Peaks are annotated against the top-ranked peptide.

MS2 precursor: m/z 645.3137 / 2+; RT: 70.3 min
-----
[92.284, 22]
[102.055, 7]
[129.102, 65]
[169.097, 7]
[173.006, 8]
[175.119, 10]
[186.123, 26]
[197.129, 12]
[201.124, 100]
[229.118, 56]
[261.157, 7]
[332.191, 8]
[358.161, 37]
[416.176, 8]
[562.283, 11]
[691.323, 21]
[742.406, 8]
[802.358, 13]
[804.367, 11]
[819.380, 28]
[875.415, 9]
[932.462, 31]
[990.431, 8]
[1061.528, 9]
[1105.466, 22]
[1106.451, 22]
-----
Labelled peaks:
201.124  a2
129.102  y1-H2O
229.118  b2
358.161  b3
932.462  y9
819.380  y8
186.123  y2-H2O
691.323  y7
802.358  y8-NH3
562.283  y6
1061.528  y10
332.191  y4
102.055  immonium E
261.157  y3
Call: DLELQETEAGGK (99%)
Modifications: none
Precursor error: -1.4 ppm
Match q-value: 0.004
Termini: one end was not made by the enzyme
Order taken from the database: D1-L2, T7-E8, G10-K12

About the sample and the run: The study asks how marine diatoms respond at the proteome level to scarce zinc and cobalt, and identifies two Zn/Co responsive proteins (ZCRP-A and ZCRP-B). In this dataset, Thalassiosira pseudonana cultures grown with added zinc (no cobalt) or with a range of added cobalt (no zinc) were analysed by label-free global proteomics. Cleaved with trypsin. Note that the instrument was Q Exactive.